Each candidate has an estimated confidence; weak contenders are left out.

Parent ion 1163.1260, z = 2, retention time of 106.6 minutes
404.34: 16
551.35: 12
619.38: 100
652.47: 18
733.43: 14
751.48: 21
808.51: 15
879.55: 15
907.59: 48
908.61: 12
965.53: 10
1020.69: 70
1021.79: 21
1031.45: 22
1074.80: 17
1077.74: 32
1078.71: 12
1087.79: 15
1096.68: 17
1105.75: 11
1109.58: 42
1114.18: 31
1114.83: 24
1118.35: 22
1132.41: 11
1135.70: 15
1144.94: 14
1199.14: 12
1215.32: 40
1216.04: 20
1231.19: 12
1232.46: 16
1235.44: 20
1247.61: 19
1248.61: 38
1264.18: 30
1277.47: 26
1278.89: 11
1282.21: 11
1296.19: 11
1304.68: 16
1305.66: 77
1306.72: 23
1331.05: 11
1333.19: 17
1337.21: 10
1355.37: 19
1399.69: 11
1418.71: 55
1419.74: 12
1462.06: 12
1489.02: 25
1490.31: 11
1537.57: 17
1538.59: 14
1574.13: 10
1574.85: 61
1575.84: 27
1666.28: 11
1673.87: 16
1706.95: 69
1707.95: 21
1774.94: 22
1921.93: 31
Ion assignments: 619.38 -> y5 | 965.53 -> y8 +AC[Carbamidomethyl]D | 1248.61 -> y10 +PW | 1305.66 -> y11 +G | 1418.71 -> y12 +L | 1574.85 -> y14 +GV | 1673.87 -> y15 +V | 1774.94 -> y16 +T | 1921.93 -> y17 +F | 404.34 -> b1 +[TMTpro]-V | 551.35 -> b2 +F | 652.47 -> b3 +T | 751.48 -> b4 +V | 808.51 -> b5 +G | 907.59 -> b6 +V | 1020.69 -> b7 +L | 1077.74 -> b8 +G | 1706.95 -> b13 | 733.43 -> b4-H2O | 879.55 -> a6 | 908.61 -> b6 13C | 1021.79 -> b7 13C | 1078.71 -> b8 13C | 1306.72 -> y11 13C | 1419.74 -> y12 13C | 1575.84 -> y14 13C | 1707.95 -> b13 13C
Proposed peptide: [TMTpro]-VFTVGVLGPWAC[Carbamidomethyl]DPIFSR
Probability: 0.99
Modified residues: a TMTpro tag on the N-terminus and carbamidomethylation on C12
Mass error: +2.7 ppm
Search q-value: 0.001
Source protein: Retinal guanylyl cyclase 1 (GUCY2D, Q02846)
Protein positions: 53-70
Species: Homo sapiens
Measured neutral mass: 2324.237 Da
Order not fixed by the main ion series: P9-W10, A11-D13, P14-R18

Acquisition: Species of origin: Homo sapiens. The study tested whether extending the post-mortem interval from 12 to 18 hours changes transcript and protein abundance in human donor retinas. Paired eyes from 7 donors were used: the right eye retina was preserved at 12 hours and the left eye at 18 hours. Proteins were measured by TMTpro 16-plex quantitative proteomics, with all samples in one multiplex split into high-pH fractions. Experimental condition: material: retina (macular punch inferior to fovea); mixed in multiplex: post-mortem interval 12 h and 18 h, 7 donors; fraction: high pH fraction 40% acetonitrile. Digestion of the proteins employed trypsin. Spectra were recorded on Orbitrap Eclipse using CID fragmentation. MS2 resolution: low (0.5 m/z tolerance).